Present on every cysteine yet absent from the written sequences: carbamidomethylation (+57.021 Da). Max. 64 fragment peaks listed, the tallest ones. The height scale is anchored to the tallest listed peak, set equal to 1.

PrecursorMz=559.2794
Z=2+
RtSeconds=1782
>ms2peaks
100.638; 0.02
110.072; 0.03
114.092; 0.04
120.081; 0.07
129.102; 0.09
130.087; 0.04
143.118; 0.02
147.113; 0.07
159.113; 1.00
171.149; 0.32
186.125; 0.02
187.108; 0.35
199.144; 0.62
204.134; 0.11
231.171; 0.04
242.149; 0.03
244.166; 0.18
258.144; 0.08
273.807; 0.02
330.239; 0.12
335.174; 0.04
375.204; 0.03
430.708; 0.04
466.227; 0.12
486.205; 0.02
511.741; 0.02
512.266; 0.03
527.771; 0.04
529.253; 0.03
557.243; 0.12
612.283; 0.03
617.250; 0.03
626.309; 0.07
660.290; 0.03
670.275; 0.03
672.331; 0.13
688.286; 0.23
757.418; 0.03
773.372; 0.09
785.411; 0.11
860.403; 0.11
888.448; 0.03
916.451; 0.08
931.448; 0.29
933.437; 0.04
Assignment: SVASFNHMPK
Estimated confidence: confident, 99%
PTMs: none; From protein: Slit homolog 2 protein (SLIT2, O94813); Residues: 191-200; Neutral mass: 1116.544 Da; Residues whose order the peaks leave open: S1-V2
Assignments: 110.07: imm(H); 120.08: imm(F); 129.10: y1-H2O; 130.09: y1-NH3; 147.11: y1; 159.11: a2; 187.11: b2; 244.17: y2; 258.14: b3; 375.20: y3; 430.71: y7++; 466.23: y8++; 512.27: y4; 626.31: y5; 773.37: y6; 860.40: y7; 931.45: y8

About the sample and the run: In terms of species, the sample is from Homo sapiens. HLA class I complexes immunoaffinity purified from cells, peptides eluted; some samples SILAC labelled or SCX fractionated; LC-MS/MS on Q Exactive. Sample details: strain: SUP-B15; material: cells; extract: HLA class I bound peptides (immunoprecipitation); method: Q Exactive. Dissociation method: HCD.